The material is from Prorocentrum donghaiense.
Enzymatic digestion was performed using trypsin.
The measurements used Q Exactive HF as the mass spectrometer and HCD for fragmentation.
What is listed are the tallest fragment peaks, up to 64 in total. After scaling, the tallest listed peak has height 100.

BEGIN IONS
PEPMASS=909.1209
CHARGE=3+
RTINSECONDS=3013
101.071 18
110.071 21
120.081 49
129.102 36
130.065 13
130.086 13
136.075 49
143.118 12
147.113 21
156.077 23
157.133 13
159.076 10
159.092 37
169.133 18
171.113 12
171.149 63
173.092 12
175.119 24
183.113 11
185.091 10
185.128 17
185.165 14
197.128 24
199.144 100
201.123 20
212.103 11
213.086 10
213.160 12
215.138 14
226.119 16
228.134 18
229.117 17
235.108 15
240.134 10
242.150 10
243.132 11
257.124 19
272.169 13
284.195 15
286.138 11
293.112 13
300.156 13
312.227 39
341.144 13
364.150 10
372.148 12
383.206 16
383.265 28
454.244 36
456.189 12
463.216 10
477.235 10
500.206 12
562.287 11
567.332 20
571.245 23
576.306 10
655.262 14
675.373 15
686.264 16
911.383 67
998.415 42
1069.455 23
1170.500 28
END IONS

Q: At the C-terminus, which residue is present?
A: Residue: histidine (H).

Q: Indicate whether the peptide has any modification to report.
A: Modifications to report: none.

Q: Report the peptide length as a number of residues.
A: The peptide has 26 residues.

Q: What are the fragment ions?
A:
156.077	y1
257.124	y2
372.148	y3
500.206	y4
571.245	y5
911.383	y8
998.415	y9
1069.455	y10
1170.500	y11
199.144	b2
312.227	b3
383.265	b4
675.373	b6
171.149	a2
143.118	int(IG-CO)
157.133	int(IA-CO)
159.076	int(GT)
169.133	int(PV-CO)
171.113	int(IG)
173.092	int(TA)
183.113	int(VT-H2O)
185.091	int(SP)
185.128	int(IA)
185.165	int(VI-CO)
197.128	int(PV)
201.123	int(VT)
213.160	int(VI)
226.119	int(PQ)
235.108	int(AY)
242.150	int(AIG)
284.195	int(VIA)
293.112	int(YE)
341.144	int(PQD)
364.150	int(AYE)
383.206	int(PVW)
454.244	int(PVWA)
477.235	int(IAYE)
567.332	int(PVWAI)
101.071	immonium Q
110.071	immonium H
136.075	immonium Y
159.092	immonium W

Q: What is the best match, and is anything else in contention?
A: VVIAYEPVWAIGTGVTASPQDAQDTH
Conf.: 0.99

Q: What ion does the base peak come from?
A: m/z 199.144, ion b2, the first 2 residues (VV), charge 1+.

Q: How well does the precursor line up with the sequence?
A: The computed m/z is 909.1204; the error is therefore +0.5 ppm.

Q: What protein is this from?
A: Triosephosphate isomerase (PCOR1329_LOCUS47733, A0ABN9UF40, Prorocentrum cordatum), residues 164 to 189 (other genes whose proteins hold it: 3).